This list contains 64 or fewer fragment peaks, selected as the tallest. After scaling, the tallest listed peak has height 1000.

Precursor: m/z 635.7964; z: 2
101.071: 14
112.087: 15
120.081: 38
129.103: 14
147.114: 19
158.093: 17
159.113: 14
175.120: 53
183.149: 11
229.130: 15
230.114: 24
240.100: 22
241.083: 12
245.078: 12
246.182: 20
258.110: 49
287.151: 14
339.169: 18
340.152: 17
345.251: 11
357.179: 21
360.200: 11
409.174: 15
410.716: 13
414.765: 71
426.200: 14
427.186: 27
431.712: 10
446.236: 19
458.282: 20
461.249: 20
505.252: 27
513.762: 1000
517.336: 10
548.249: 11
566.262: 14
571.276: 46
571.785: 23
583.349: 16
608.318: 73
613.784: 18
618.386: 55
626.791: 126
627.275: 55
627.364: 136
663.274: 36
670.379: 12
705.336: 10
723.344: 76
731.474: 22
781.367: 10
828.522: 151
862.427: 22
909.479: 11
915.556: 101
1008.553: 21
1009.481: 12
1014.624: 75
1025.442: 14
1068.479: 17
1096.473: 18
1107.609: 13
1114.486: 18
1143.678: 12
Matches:
* EDFRDFTNAR [confident, 99%]
Elemental formula: C54H79N17O19 | Monoisotopic mass: 1269.5738 Da | Intensity explained: 58% | Bond coverage: 8 of 9 | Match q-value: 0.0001 | Order not fixed by the main ion series: F3-R4
Peak identities: 175.120 = y1, 360.200 = y3, 461.249 = y4, 608.318 = y5, 723.344 = y6, 513.762 = y8^2, 571.276 = y9^2, 245.078 = b2, 548.249 = b4, 663.274 = b5, 1025.442 = b8, 1096.473 = b9, 158.093 = y1-NH3, 229.130 = y2-NH3, 705.336 = y6-H2O, 862.427 = y7-NH3, 431.712 = y7-NH3^2, 1009.481 = y8-NH3, 505.252 = y8-NH3^2, 1068.479 = a9, 626.791 = precursor-H2O^2, 112.087 = R-NH3 immonium, 120.081 = F immonium
Likely co-fragmented peptide: QEVSPLTTAVVK (2+, m/z 636.37): 147.114 = y1, 246.182 = y2, 258.110 = b2, 345.251 = y3, 357.179 = b3, 517.336 = y5, 618.386 = y6, 731.474 = y7, 828.522 = y8, 915.556 = y9, 1014.624 = y10

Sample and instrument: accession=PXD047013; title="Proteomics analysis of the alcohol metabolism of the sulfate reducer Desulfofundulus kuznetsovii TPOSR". The material is from Desulfofundulus sp. TPOSR. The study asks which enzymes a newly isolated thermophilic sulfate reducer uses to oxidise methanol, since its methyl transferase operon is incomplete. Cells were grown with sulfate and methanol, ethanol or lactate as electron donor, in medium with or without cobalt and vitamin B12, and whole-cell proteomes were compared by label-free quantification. Experimental condition: strain: TPOSR (DSM 110707); genome: GCF_011393055.1; material: cells; treatment: lactate (20 mM) as electron donor; time: mid-exponential phase. Protein cleavage by trypsin. Instrument and fragmentation method: Orbitrap Exploris 480, HCD.